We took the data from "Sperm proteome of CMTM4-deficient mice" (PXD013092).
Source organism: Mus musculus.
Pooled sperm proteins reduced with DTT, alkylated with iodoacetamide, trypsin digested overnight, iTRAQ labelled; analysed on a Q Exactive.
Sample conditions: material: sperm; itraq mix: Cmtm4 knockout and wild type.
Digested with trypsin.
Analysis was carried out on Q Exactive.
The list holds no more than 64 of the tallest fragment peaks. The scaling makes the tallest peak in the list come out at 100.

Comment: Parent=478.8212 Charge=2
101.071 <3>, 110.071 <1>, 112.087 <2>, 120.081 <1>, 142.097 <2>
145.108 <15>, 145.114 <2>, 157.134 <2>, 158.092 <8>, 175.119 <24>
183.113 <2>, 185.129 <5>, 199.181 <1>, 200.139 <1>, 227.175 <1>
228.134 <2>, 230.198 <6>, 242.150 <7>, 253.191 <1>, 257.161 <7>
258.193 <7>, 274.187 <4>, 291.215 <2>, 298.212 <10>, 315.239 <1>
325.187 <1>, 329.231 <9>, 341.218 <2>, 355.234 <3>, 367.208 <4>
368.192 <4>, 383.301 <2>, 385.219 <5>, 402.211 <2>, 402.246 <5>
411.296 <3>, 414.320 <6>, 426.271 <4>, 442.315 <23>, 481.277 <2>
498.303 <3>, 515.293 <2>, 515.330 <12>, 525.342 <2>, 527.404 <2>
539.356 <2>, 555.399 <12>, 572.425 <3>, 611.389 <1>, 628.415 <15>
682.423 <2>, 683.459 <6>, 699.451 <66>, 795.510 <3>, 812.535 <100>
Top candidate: [iTRAQ4plex]-LALLQVR (99%)
Modifications: an iTRAQ 4-plex tag on the N-terminus
Precursor mass error: -2.3 ppm
Bond coverage: 6 of 6
Measured neutral mass: 955.628 Da
Peak identities: y1 at 175.119, y2 at 274.187, y3 at 402.246, y4 at 515.330, y5 at 628.415, y6 at 699.451, b1 at 258.193, b2 at 329.231, b3 at 442.315, b4 at 555.399, b5 at 683.459, y1-NH3 at 158.092, y2-NH3 at 257.161, y3-NH3 at 385.219, y4-NH3 at 498.303, y5-NH3 at 611.389, y6-NH3 at 682.423, a1 at 230.198, a3 at 414.320, a4 at 527.404, AL-CO internal at 157.134, AL internal at 185.129, LL-CO internal at 199.181, QV-CO internal at 200.139, LL internal at 227.175, QV internal at 228.134, LQ internal at 242.150, ALL internal at 298.212, LQV internal at 341.218, LLQ internal at 355.234, ALLQ internal at 426.271, Imm-Q at 101.071, Imm-R-NH3 at 112.087, intact tag at 145.108